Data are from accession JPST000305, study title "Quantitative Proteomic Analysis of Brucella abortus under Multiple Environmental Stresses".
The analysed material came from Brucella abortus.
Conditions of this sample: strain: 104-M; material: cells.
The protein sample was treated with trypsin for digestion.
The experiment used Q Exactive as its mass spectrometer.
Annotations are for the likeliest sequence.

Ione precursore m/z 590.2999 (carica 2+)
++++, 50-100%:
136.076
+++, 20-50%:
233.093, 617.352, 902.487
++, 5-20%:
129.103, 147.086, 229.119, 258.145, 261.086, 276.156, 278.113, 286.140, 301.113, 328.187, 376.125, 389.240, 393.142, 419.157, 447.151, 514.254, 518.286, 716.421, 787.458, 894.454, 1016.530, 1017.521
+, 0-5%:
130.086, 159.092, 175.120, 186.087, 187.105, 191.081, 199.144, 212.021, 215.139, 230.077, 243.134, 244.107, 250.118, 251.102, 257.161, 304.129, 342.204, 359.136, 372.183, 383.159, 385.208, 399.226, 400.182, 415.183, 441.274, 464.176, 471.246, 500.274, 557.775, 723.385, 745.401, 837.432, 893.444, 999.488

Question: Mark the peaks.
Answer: y2 +EK 276.156 | y3 +L 389.240 | y4 +E 518.286 | y5 +V 617.352 | y6 +V 716.421 | y7 +A 787.458 | y8 +D 902.487 | y9 +N 1016.530 | b2 +YN 278.113 | b3 +D 393.142 | b4 +A 464.176 | y1-H2O 129.103 | y1-NH3 130.086 | y2-H2O 258.145 | y4-H2O 500.274 | b2-NH3 261.086 | b4-NH3 447.151 | a2 250.118 | int VV 199.144 | int EL-CO 215.139 | int VE 229.119 | int ND 230.077 | int EL 243.134 | int DAV 286.140 | int NDA 301.113 | int VVE 328.187 | int VEL 342.204 | int DAVV 385.208 | int AVVE 399.226 | int NDAV 400.182 | int VVEL 441.274 | int VELE 471.246 | imm Y 136.076

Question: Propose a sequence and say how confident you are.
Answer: YNDAVVELEK [confident]